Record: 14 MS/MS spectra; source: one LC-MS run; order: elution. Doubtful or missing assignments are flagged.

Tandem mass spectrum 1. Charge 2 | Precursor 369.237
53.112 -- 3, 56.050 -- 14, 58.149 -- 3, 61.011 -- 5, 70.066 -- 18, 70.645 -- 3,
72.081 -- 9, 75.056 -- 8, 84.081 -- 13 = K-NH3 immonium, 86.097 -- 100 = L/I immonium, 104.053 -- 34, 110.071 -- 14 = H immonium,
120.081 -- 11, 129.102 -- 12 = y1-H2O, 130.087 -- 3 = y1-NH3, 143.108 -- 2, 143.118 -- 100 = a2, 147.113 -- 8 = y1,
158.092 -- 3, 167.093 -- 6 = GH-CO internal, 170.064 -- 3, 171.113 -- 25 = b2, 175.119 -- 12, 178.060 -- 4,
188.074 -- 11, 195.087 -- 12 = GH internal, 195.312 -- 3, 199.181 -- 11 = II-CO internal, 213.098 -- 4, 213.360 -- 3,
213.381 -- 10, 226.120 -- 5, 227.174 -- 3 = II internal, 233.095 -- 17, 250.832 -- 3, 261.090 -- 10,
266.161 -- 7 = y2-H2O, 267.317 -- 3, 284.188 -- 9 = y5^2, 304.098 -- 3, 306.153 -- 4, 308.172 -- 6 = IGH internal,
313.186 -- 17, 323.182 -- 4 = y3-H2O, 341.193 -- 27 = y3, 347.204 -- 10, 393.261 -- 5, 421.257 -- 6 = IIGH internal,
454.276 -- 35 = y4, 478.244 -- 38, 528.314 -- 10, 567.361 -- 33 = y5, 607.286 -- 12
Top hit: GIIIGHK
Confidence in the match: weak, 50%
Other contenders: none close

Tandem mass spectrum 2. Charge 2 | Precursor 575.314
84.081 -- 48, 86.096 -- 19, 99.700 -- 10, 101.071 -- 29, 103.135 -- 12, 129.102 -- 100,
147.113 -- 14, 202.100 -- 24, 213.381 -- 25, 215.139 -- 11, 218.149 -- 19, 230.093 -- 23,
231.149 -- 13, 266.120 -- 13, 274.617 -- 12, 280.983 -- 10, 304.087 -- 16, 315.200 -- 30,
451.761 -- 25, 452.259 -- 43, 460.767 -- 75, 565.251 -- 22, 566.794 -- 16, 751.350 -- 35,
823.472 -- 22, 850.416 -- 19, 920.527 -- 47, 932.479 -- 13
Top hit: none found

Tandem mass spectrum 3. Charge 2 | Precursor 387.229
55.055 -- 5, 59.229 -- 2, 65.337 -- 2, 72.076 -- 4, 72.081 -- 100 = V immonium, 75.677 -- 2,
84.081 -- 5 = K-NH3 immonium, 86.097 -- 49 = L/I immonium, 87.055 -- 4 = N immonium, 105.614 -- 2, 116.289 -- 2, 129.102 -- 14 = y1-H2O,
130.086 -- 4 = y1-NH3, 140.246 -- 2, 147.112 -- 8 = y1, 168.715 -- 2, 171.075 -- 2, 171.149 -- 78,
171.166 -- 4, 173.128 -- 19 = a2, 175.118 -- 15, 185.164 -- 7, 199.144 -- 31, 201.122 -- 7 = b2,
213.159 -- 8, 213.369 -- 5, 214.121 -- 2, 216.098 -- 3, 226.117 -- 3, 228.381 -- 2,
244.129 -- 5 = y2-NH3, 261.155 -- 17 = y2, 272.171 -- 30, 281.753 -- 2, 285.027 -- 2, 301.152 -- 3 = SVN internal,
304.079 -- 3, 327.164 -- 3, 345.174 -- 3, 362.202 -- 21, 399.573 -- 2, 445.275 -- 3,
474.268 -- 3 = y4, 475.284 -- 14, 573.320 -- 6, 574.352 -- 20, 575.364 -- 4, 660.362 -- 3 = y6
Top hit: LSVNVNK
Confidence in the match: moderate, 80%
Other contenders: none close

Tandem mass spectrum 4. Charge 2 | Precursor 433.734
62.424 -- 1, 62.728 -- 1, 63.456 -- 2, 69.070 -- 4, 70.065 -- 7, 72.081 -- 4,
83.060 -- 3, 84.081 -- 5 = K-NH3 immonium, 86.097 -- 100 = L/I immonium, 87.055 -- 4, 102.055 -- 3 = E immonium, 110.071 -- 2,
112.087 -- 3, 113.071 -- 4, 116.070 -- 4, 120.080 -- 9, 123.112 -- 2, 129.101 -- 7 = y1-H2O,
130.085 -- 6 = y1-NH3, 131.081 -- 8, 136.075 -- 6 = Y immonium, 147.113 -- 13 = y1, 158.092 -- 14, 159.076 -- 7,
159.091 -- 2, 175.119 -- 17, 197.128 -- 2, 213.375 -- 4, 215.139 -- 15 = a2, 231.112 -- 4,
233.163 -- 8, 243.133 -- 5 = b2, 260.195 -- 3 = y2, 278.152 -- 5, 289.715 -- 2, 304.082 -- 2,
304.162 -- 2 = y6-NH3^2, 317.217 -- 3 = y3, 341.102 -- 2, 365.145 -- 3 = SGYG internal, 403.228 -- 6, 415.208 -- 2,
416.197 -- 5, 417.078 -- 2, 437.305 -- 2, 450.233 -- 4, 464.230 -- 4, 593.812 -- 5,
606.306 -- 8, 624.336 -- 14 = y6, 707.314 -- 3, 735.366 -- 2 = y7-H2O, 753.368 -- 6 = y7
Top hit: IESGYGIK
Confidence in the match: moderate, 80%
Other contenders: none close

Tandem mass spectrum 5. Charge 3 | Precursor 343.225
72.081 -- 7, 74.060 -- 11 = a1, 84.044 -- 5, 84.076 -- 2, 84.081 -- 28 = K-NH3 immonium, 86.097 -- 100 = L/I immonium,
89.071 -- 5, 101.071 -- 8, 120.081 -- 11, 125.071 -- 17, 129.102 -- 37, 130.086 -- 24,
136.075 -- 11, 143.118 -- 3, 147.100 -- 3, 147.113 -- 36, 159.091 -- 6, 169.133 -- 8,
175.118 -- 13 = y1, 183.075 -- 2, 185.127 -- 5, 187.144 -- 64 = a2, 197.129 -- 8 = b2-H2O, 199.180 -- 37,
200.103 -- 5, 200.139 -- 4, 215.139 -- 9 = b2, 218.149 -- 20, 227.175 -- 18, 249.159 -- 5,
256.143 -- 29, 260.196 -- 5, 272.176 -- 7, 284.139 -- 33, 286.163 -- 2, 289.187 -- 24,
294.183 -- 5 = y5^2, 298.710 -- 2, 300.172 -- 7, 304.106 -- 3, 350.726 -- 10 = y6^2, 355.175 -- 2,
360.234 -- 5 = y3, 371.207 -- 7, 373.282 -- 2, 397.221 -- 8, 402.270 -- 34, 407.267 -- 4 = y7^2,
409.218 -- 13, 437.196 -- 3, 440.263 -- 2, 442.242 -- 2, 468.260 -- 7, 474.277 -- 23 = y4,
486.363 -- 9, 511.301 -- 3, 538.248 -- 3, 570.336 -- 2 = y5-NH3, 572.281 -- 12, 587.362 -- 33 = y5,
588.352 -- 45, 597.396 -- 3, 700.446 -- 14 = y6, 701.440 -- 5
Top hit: TLILINGKR
Confidence in the match: strong, 90%
Other contenders: none close
Modified residues: none
Share of listed intensity explained: 37%
Bonds covered: 6 of 8
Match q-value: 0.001
Residues the ladder does not order: T1-L2, G7-K8

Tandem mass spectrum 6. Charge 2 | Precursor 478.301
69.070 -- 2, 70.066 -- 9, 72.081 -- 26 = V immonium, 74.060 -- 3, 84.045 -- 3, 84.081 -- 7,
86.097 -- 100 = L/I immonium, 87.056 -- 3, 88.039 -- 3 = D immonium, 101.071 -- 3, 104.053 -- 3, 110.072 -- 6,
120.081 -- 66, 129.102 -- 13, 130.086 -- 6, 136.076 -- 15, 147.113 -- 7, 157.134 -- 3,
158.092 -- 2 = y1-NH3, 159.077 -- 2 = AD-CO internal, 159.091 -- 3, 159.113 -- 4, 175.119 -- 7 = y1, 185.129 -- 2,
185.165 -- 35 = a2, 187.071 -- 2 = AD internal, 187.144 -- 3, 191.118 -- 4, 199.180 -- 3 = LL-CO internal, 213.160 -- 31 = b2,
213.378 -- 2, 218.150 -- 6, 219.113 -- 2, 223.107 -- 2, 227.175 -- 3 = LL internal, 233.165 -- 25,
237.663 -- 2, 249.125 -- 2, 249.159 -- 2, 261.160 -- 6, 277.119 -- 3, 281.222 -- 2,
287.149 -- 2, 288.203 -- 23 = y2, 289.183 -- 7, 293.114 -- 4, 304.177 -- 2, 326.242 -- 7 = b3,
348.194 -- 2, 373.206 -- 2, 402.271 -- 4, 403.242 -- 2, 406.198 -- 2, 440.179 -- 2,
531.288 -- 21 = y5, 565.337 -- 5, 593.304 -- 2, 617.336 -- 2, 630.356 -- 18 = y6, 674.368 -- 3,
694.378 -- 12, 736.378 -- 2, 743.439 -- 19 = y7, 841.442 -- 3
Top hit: VLLVGADIR
Confidence in the match: moderate, 75%
Other contenders: none close

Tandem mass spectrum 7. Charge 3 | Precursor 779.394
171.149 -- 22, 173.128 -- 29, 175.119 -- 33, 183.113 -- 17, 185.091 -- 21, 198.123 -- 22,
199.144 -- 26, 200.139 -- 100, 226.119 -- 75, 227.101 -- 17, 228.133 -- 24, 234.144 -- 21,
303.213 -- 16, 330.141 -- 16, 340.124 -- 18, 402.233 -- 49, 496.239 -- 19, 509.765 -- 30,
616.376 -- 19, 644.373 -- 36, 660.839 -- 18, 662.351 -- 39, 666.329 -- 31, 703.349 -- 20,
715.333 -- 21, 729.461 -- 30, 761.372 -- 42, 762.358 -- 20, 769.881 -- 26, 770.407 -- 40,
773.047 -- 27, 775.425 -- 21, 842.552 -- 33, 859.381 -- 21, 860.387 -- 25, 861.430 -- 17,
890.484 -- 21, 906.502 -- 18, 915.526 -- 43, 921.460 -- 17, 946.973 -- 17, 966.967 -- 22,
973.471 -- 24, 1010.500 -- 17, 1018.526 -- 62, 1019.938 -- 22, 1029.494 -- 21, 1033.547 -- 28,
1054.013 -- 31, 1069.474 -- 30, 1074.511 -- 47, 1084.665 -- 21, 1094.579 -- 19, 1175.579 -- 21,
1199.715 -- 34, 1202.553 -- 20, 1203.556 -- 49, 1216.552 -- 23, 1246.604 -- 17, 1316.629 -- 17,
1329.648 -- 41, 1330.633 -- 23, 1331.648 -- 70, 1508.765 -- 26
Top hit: not identified

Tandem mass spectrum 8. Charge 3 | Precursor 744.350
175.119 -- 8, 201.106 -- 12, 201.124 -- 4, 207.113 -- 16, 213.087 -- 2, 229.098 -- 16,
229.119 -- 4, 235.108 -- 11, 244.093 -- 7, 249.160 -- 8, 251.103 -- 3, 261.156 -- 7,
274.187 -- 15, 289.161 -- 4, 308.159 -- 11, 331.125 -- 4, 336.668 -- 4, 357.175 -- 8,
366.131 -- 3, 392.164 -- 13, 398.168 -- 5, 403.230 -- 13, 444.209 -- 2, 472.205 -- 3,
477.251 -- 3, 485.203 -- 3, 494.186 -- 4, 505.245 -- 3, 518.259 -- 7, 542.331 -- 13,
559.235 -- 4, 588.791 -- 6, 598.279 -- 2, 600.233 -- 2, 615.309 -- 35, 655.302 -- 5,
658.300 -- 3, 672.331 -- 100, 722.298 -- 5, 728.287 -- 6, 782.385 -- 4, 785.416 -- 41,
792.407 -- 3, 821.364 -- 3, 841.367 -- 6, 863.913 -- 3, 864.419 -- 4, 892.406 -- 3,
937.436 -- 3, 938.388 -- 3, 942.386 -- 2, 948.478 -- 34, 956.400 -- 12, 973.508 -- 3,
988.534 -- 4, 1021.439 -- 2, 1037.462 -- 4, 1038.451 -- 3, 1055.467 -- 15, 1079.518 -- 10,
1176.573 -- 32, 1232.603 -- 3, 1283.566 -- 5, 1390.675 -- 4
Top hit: unknown

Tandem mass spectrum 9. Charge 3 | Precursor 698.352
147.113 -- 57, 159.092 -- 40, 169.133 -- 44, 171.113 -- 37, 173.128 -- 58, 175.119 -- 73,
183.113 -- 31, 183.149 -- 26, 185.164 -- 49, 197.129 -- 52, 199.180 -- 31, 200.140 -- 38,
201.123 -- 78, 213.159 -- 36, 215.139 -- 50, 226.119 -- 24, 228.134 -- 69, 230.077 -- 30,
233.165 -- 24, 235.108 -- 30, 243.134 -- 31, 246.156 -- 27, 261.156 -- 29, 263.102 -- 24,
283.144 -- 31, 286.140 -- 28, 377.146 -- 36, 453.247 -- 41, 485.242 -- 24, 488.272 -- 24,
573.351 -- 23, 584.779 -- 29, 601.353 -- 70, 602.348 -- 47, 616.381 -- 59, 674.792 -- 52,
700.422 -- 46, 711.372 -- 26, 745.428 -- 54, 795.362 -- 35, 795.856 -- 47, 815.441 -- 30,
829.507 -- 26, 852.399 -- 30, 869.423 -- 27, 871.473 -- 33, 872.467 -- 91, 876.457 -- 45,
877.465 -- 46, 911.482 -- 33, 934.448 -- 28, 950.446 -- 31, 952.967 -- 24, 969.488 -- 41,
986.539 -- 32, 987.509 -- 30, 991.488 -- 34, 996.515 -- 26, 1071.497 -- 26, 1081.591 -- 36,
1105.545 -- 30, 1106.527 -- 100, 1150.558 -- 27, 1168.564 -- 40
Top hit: unassigned

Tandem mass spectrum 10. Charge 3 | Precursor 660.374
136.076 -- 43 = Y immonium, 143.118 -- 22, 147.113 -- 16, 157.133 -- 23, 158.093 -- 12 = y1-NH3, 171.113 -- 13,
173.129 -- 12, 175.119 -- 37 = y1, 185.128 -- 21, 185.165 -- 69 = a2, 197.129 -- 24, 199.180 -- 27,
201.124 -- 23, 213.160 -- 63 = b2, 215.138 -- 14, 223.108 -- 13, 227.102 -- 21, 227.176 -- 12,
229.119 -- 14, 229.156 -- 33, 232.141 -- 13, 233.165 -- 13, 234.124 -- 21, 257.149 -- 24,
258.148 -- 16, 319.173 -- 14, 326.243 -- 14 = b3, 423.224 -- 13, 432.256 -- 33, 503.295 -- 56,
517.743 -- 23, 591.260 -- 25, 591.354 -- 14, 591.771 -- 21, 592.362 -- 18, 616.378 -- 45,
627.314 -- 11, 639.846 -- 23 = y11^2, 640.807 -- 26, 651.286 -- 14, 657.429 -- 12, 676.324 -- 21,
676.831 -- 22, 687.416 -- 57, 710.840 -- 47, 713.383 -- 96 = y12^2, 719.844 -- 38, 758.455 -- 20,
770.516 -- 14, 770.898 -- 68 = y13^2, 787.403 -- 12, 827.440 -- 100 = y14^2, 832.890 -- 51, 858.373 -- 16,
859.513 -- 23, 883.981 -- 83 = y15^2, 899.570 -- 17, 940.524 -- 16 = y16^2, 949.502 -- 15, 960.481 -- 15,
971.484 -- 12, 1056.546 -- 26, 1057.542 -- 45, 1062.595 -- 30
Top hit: VLILDFGSQYTQLIGRR
Confidence in the match: very strong, 99%
Other contenders: none close
Modified residues: none
Share of listed intensity explained: 35%
Bonds covered: 7 of 16
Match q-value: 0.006
From protein: GMP synthase [glutamine-hydrolyzing] (guaA, A0ABY0U3A4)
Protein positions: 5-21
Residues the ladder does not order: G7-R16

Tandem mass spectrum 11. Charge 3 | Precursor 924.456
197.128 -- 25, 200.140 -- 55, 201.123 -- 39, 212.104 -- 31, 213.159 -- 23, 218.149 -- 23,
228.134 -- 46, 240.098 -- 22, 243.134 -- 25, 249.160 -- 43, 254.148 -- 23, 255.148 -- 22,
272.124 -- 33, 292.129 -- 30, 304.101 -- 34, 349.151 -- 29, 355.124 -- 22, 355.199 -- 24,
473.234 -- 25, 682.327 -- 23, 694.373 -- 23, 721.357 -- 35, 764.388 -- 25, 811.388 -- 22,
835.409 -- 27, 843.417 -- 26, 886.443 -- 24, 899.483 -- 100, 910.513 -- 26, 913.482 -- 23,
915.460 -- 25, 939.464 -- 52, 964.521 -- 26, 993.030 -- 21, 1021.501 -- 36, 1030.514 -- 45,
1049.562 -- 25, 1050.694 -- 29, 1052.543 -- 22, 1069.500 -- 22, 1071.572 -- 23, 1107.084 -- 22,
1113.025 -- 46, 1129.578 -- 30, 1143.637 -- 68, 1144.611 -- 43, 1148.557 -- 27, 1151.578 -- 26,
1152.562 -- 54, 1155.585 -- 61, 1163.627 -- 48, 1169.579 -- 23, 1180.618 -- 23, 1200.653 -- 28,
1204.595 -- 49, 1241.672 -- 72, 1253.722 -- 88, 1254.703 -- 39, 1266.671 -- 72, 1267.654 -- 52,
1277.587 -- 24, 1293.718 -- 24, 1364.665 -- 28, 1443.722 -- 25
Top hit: no confident match

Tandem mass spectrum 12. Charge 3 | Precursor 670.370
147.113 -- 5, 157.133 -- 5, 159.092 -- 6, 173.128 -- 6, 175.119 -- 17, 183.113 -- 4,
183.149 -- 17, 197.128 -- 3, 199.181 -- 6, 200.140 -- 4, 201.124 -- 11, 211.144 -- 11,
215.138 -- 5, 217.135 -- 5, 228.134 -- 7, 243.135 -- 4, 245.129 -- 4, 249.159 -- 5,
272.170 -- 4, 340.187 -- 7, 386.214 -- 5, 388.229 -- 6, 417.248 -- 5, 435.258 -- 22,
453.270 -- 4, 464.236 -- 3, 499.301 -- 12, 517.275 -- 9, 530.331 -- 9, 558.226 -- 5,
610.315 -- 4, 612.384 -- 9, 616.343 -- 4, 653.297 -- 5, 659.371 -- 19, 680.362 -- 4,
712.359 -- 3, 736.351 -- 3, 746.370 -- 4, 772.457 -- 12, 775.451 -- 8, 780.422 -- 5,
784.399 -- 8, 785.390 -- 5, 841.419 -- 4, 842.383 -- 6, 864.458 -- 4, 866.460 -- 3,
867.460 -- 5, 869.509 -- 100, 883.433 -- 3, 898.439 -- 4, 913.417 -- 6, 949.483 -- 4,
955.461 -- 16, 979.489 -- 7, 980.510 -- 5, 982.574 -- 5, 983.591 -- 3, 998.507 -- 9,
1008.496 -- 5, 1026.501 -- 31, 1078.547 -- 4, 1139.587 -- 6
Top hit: no confident match

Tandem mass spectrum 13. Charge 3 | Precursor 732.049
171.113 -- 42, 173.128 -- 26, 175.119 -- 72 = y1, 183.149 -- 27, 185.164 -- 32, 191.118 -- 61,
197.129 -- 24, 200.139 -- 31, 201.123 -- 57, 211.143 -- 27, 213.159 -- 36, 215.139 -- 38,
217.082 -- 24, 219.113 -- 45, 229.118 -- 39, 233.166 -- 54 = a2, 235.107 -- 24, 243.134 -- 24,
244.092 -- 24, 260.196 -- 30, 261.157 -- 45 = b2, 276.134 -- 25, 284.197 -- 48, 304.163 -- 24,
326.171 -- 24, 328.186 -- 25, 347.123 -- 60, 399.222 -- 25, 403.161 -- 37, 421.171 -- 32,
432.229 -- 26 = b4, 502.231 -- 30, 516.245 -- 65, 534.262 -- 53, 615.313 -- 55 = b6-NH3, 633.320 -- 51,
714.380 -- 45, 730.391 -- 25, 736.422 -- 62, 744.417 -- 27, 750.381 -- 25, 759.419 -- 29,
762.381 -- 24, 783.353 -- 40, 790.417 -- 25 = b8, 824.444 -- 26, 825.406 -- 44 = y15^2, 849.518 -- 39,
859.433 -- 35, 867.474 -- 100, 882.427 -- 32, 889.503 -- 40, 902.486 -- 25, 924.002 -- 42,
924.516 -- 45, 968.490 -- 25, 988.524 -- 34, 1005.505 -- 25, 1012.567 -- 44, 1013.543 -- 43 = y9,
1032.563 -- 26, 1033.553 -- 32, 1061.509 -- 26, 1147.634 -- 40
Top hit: IFGNISASYDITDHITASIR
Confidence in the match: weak, 55%
Other contenders: none close

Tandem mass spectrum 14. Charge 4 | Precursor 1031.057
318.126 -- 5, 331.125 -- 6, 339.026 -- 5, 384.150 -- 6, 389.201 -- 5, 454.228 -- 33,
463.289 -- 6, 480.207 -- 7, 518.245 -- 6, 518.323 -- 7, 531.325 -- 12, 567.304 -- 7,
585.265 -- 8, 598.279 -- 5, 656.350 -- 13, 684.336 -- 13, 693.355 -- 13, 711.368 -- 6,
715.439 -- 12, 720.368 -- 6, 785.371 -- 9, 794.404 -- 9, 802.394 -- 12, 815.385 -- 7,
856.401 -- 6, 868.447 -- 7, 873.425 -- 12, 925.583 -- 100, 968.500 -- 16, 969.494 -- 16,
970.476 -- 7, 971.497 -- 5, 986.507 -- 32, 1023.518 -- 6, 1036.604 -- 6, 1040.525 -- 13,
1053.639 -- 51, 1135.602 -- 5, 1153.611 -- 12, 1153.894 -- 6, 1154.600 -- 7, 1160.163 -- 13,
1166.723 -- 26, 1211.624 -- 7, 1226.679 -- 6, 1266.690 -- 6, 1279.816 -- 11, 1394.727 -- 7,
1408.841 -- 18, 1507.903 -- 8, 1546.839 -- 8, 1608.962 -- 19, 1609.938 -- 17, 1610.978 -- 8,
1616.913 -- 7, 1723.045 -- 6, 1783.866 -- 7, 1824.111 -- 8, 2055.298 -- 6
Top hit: no confident match

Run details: Species of origin: Maribacter sp. MAR_2009_72. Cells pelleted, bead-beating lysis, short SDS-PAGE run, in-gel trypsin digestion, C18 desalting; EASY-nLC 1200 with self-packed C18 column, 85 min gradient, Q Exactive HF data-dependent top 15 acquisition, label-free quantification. The sample: strain: MAR_2009_72 (DSM 29384); material: cells; medium: HaHa_100V with 0.3 g/L casamino acids; treatment: galactose; dose: 2 g/L; time: harvest at OD600 0.25. The proteins had been digested by trypsin. Mass spectrometer Q Exactive HF, fragmentation HCD.